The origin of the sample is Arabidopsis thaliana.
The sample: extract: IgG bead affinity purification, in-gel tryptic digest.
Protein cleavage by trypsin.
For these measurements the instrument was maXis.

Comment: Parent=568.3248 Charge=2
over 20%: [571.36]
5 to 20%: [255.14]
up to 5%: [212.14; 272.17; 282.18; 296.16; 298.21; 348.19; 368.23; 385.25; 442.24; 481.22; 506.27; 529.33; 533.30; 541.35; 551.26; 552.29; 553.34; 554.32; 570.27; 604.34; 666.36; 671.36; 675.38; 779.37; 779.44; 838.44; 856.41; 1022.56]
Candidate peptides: {"IALYAASSAIR": 0.90}
Calculated mass: 1134.6397 Da; Precursor mass error: -4.1 ppm; Intensity explained: 9%; Bond coverage: 5 of 10; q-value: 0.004; Measured neutral mass: 1134.635 Da
Ions assigned: 533.30 (y5+), 604.34 (y6+), 675.38 (y7+), 838.44 (y8+), 1022.56 (y10+), 298.21 (b3+)